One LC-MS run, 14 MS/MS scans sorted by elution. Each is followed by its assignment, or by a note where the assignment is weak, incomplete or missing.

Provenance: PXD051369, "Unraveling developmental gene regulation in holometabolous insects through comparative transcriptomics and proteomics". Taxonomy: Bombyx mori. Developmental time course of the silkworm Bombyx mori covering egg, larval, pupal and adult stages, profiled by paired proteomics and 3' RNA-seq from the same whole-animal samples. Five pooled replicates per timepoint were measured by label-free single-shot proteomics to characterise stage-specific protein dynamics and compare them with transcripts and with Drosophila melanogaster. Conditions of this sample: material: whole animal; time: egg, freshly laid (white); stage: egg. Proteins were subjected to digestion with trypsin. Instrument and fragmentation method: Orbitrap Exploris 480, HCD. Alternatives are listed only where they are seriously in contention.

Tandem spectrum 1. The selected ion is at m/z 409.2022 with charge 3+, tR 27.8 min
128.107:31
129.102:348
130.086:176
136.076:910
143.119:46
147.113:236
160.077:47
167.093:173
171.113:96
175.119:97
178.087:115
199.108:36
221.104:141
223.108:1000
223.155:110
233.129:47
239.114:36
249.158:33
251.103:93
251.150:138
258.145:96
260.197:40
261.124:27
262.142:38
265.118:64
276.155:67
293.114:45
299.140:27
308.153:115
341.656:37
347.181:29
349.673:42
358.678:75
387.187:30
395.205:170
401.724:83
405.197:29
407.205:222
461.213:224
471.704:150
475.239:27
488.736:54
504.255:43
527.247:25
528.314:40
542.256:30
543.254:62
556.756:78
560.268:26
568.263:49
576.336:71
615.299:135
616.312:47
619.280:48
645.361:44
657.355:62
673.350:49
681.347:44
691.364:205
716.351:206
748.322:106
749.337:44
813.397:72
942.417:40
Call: LGIH(+57.02)EDSQNR, 0.40
Neutral mass: 1224.585 Da
Identified fragments:
y1	175.119
y4	504.255
y5	619.280
y6	748.322
y7	942.417
y7²⁺	471.704
y9²⁺	556.756
b2	171.113
b7²⁺	405.197
a2	143.119

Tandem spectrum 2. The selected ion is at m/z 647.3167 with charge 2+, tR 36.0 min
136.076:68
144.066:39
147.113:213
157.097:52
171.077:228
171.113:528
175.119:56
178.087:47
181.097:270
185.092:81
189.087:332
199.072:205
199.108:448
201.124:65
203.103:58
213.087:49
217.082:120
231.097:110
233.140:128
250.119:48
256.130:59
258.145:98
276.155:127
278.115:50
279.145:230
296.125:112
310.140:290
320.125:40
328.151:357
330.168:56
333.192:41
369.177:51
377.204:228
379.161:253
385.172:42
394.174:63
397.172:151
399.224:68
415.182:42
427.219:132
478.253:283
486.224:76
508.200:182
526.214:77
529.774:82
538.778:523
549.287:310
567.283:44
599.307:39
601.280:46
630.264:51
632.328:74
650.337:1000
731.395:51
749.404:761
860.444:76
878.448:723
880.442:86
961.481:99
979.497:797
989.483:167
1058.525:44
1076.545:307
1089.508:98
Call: ESPTEVTATTEK at M+1, 0.99
Modified residues: none
Species: Bombyx mori
Neutral mass: 1292.619 Da (M+1 peak)
Stretches of unproven order: E1-S2
Identified fragments:
y1	147.113
y2	276.155
y3	377.204
y4	478.253
y5	549.287
y6	650.337
y7	749.404
y8	878.448
y9	979.497
y10	1076.545
y10²⁺	538.778
b2	217.082
b4	415.182
y2-H2O	258.145
y6-H2O	632.328
y7-H2O	731.395
y8-H2O	860.444
y9-H2O	961.481
y10-H2O²⁺	529.774
b2-H2O	199.072
b3-H2O	296.125
b4-H2O	397.172
b5-H2O	526.214
a2	189.087
int. SP-CO	157.097
int. PT-CO	171.113
int. PT-H2O	181.097
int. SP	185.092
int. PT	199.108
int. VT	201.124
int. TT	203.103
int. TE-H2O	213.087
int. TE	231.097
int. PTE-H2O	310.140
int. PTE	328.151
int. TEV	330.168
int. PTEV	427.219
int. PTEVTA	599.307

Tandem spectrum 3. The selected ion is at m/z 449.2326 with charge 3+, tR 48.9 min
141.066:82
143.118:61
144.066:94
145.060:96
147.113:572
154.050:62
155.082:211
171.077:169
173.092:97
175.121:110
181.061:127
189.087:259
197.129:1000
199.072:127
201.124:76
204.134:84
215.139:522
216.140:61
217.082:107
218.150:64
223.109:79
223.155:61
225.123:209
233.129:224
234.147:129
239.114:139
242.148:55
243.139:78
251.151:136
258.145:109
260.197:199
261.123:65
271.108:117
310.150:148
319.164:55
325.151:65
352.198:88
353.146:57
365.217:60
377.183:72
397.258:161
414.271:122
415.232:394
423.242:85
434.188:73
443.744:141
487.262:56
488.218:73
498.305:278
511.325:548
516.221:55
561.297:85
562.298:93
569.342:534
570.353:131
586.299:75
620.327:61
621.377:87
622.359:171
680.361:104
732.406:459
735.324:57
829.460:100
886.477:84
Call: ELESGPYATHLK at M+1, 0.99
Modified residues: none
Species: Bombyx mori
Neutral mass: 1344.676 Da (M+1 peak)
Stretches of unproven order: E1-E3
Identified fragments:
y1	147.113
y2	260.197
y3	397.258
y4	498.305
y5	569.342
y6	732.406
y7	829.460
y7²⁺	415.232
y8	886.477
y8²⁺	443.744
y9²⁺	487.262
b2-H2O	225.123
a2	215.139
int. ATH	310.150
int. THL	352.198

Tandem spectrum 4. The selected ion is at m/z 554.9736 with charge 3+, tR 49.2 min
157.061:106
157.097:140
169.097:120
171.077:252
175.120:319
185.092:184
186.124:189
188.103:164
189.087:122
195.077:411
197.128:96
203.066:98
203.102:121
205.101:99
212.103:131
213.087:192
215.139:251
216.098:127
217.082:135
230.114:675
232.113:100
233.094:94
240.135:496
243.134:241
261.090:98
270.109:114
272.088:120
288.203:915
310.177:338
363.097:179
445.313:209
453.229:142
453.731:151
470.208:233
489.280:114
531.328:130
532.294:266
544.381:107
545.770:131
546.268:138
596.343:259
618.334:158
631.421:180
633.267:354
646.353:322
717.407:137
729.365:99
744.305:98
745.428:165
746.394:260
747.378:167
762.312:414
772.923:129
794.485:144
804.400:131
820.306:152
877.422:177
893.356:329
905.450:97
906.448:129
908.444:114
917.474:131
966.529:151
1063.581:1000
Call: TQIEKPGDYSVK(+57.02)IK, 0.65 / TQIEKPGDYSVKIK(+57.02), 0.10
The peaks do not settle the modification site.
Neutral mass: 1661.899 Da
Identified fragments, assuming the first:
y3	445.313
y4	544.381
y5	631.421
y6	794.485
y8	966.529
y9	1063.581
y9²⁺	532.294
y10²⁺	596.343
y12²⁺	717.407
b2	230.114
y13-NH3²⁺	772.923
b2-H2O	212.103
b2-NH3	213.087
int. PGD	270.109

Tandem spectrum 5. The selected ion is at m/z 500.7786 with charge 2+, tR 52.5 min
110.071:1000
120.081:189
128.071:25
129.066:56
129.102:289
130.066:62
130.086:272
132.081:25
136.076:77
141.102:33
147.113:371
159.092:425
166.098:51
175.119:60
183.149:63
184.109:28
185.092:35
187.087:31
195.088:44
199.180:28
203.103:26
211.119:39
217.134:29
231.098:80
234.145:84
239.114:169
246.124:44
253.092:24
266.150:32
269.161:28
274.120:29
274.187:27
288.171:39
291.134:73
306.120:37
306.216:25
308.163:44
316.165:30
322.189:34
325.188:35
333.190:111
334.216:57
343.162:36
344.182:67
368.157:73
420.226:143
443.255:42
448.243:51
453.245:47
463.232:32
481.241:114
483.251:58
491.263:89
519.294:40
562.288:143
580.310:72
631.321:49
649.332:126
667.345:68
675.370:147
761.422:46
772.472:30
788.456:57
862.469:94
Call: NPILNDVSK at M+1, 0.99
Modified residues: none
Species: Bombyx mori
Neutral mass: 999.543 Da (M+1 peak)
Stretches of unproven order: none
Identified fragments:
y1	147.113
y2	234.145
y4	448.243
y5	562.288
y6	675.370
y7	788.456
y8²⁺	443.255
b3	325.188
b6	667.345
y1-H2O	129.102
y1-NH3	130.086
b3-NH3	308.163
b6-H2O	649.332
a2	184.109
int. LND	343.162

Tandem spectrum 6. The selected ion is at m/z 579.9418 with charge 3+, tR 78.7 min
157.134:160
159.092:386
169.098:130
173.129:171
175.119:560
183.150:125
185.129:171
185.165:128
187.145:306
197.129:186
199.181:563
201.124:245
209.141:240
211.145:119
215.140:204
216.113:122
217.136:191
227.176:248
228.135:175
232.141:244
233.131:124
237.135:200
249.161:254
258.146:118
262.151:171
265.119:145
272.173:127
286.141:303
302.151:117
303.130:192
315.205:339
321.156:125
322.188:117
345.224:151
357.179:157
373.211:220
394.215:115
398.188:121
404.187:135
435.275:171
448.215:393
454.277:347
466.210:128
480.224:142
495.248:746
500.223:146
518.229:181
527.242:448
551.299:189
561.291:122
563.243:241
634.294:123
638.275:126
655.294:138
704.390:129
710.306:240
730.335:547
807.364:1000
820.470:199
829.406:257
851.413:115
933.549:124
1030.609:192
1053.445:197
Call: M(+15.99)LHAFNVTPFDGESR at M+1, 0.80 / MLH(+15.99)AFNVTPFDGESR at M+1, 0.20
The peaks do not settle the modification site.
Species: Bombyx mori
Neutral mass: 1736.804 Da (M+1 peak)
Identified fragments, assuming the first:
y1	175.119
y2	262.151
y4	448.215
y5	563.243
y6	710.306
y7	807.364
y7²⁺	404.187
b3	398.188
b6	730.335
b7	829.406
b2-CH4SO	197.129
a2	233.131
int. LHA	322.188

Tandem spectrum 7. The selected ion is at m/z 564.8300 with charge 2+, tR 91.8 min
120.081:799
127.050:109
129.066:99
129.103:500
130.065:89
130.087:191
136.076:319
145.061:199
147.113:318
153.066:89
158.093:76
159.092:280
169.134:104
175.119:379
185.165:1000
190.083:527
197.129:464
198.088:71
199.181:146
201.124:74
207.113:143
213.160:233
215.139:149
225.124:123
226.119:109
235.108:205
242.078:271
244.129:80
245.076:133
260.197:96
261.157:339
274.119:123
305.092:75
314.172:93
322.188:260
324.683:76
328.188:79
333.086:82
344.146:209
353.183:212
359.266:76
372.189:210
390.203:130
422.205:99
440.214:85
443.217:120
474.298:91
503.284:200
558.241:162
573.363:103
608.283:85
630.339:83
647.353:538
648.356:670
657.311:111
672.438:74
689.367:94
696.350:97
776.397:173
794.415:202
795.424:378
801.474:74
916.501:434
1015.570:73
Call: LVDEVVDVLK, 0.99
Modified residues: none
Neutral mass: 1127.645 Da
Peptide ends: one end was not made by the enzyme
Stretches of unproven order: none
Identified fragments:
y1	147.113
y2	260.197
y3	359.266
y4	474.298
y5	573.363
y6	672.438
y7	801.474
y8	916.501
y9	1015.570
b2	213.160
b3	328.188
y1-H2O	129.103
y1-NH3	130.087
a2	185.165
int. VVD	314.172
int. VDE	344.146
int. VDEV	443.217

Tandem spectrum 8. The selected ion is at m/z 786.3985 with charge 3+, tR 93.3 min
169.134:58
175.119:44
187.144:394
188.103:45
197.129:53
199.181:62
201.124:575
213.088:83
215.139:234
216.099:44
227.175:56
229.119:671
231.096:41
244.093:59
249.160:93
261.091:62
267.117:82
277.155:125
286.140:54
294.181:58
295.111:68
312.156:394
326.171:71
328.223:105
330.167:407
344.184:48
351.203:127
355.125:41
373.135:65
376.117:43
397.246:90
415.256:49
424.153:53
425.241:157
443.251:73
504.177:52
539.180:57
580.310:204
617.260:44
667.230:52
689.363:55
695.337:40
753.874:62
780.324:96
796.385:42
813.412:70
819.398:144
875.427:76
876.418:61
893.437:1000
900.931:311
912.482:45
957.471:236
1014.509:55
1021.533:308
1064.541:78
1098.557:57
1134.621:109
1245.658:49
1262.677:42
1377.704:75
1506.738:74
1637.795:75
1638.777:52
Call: VETIIYMEDQLKPTDTQGFK at M+1, 0.99
Modified residues: none
Neutral mass: 2356.174 Da (M+1 peak)
Stretches of unproven order: V1-E2, T16-Q17, F19-K20
Identified fragments:
y2	294.181
y3	351.203
y5	580.310
y6	695.337
y7	796.385
y8	893.437
y9	1021.533
y10	1134.621
y11	1262.677
y12	1377.704
y13	1506.738
y13²⁺	753.874
y14	1637.795
y14²⁺	819.398
y15²⁺	900.931
y16²⁺	957.471
y18²⁺	1064.541
b2	229.119
b3	330.167
b4	443.251
y2-NH3	277.155
y8-H2O	875.427
y8-NH3	876.418
y11-NH3	1245.658
b3-H2O	312.156
b4-H2O	425.241
a2	201.124
a4	415.256
int. TI-CO	187.144
int. TI-H2O	197.129
int. II-CO	199.181
int. ET-H2O	213.088
int. TI	215.139
int. DQ-CO	216.099
int. II	227.175
int. ET	231.096
int. DQ	244.093
int. ME	261.091
int. YM-CO	267.117
int. YM	295.111
int. ETI-H2O	326.171
int. TII	328.223
int. ETI	344.184
int. EDQ-H2O	355.125
int. EDQ	373.135
int. MED	376.117
int. YME	424.153
int. MEDQ	504.177
int. YMED	539.180

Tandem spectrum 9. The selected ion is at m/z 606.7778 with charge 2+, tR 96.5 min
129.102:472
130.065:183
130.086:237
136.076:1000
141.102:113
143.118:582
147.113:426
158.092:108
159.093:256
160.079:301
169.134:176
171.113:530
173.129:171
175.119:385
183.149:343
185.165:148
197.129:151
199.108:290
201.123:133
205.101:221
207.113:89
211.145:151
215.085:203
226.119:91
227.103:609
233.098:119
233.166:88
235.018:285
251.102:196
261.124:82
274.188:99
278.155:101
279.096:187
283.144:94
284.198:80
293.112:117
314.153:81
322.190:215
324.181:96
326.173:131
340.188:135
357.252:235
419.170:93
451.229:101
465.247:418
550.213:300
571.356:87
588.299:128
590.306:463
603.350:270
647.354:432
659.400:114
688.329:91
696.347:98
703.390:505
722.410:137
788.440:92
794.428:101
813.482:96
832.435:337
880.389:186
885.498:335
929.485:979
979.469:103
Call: MTVYEYFMK at M+1, 0.70
Neutral mass: 1211.541 Da (M+1 peak)
Identified fragments:
y1	147.113
y2	278.155
y6	880.389
y7	979.469
b2	233.098
y1-H2O	129.102
y1-NH3	130.086
y2-NH3	261.124
b2-H2O	215.085
b3-H2O	314.153
a2	205.101
imm Y	136.076

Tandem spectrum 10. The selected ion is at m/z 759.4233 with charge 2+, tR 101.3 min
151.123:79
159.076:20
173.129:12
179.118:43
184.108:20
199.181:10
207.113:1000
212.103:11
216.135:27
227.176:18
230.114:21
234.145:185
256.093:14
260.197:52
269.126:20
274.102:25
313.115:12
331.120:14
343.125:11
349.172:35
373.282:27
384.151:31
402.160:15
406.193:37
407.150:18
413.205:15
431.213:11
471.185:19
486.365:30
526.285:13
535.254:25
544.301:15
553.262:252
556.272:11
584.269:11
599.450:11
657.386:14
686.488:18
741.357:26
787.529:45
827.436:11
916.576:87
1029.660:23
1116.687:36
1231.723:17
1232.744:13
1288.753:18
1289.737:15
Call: AGTGDSIETSILILK, 0.75
Neutral mass: 1516.832 Da
Identified fragments:
y2	260.197
y3	373.282
y4	486.365
y5	599.450
y6	686.488
y7	787.529
y8	916.576
y9	1029.660
y10	1116.687
y11	1231.723
y12	1288.753
b3	230.114
b5	402.160
b3-H2O	212.103
b4-H2O	269.126
b5-H2O	384.151
b6-H2O	471.185
b7-H2O	584.269

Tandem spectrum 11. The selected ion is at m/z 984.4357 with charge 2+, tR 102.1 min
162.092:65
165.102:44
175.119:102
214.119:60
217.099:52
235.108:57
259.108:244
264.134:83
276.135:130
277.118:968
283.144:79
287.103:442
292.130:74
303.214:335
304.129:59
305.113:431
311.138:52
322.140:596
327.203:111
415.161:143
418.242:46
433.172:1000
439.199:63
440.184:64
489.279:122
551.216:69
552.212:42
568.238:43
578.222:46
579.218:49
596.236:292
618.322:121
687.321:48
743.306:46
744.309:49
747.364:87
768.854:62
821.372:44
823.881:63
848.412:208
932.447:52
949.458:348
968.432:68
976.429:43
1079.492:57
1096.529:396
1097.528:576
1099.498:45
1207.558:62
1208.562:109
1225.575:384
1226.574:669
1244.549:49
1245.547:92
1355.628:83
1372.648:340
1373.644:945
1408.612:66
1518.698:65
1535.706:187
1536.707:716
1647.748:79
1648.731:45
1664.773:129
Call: (+42.01)-DFQYFEFTTEEADRK, 0.70
Neutral mass: 1966.857 Da
Identified fragments:
y2	303.214
y3	418.242
y4	489.279
y5	618.322
y6	747.364
y7	848.412
y8	949.458
y9	1096.529
y10	1225.575
y11	1372.648
y12	1535.706
b2	305.113
b3	433.172
b4	596.236
b5	743.306
y9-NH3	1079.492
y10-H2O	1207.558
b2-H2O	287.103
b3-H2O	415.161
b4-H2O	578.222
a2	277.118
a4	568.238
int. QY-CO	264.134
int. FQ	276.135
int. YF-CO	283.144
int. QY	292.130
int. YF	311.138
int. FQY	439.199
int. YFE	440.184

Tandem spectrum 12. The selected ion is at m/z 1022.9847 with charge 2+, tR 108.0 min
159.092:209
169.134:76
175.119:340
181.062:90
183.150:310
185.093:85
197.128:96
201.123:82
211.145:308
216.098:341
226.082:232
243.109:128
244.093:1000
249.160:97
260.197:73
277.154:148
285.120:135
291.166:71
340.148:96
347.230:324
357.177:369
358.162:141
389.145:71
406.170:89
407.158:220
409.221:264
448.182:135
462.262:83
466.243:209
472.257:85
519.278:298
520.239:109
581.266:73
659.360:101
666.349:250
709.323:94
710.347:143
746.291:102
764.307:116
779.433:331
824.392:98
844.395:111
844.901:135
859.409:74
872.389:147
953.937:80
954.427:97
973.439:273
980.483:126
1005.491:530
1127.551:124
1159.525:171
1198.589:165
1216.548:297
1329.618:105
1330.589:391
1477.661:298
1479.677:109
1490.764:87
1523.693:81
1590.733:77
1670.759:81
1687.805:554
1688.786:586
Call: NELPLFNGWTYQDYQR at M+1, 0.99
Modified residues: none
Neutral mass: 2043.955 Da (M+1 peak)
Stretches of unproven order: N1-E2, Y14-Q15
Identified fragments:
y1	175.119
y3	466.243
y4	581.266
y5	709.323
y6	872.389
y7	973.439
y8	1159.525
y9	1216.548
y10	1330.589
y11	1477.661
y12	1590.733
y13	1687.805
y13²⁺	844.395
b2	244.093
b3	357.177
y13-NH3	1670.759
b2-H2O	226.082
b3-NH3	340.148
a2	216.098
int. LP-CO	183.150
int. LP	211.145
int. YQD	407.158
int. PLFN	472.257
imm W	159.092
y13²⁺ M+1	844.901

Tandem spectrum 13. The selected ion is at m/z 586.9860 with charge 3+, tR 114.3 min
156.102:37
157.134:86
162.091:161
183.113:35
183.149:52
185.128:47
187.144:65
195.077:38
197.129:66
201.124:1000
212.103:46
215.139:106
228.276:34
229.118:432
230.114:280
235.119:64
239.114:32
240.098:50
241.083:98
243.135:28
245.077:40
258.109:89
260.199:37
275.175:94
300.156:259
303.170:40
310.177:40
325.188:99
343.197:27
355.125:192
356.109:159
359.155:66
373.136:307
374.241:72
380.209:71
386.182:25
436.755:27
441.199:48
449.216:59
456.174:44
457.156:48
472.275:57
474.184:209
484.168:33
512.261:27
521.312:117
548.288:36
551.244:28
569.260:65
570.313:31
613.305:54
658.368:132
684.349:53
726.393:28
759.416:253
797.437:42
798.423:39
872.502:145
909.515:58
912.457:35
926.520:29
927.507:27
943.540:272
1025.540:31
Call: not identified
Neutral mass: 1757.936 Da

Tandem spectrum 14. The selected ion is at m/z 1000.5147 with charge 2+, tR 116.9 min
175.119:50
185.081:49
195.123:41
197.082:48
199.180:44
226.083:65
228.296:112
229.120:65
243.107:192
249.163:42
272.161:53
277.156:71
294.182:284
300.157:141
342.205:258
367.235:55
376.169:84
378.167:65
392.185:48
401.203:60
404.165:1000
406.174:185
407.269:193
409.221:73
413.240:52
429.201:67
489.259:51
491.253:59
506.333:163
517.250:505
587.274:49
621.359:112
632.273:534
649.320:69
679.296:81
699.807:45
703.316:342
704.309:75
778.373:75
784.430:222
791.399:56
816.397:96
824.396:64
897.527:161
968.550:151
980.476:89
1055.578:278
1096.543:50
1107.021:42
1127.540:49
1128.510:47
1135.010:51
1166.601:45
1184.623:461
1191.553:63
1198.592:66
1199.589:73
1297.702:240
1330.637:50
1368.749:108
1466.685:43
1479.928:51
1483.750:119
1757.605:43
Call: C(+39.99)FLLDAIESAIYDVIFK, 0.40
Neutral mass: 1999.015 Da
Identified fragments:
y2	294.182
y3	407.269
y4	506.333
y5	621.359
y6	784.430
y8	968.550
y9	1055.578
y10	1184.623
y11	1297.702
y12	1368.749
y13	1483.750
b3	404.165
b4	517.250
b5	632.273
b6	703.316
b7	816.397
y2-NH3	277.156
y10-H2O	1166.601
b11-H2O	1198.592
a3	376.169
int. LD	229.120
int. SAI	272.161
int. LDA	300.157
int. LLD	342.205
int. YDV	378.167
int. IYD	392.185
int. AIES	401.203
int. LLDA	413.240
int. DAIE	429.201
int. IYDV	491.253
b11-H2O M+1	1199.589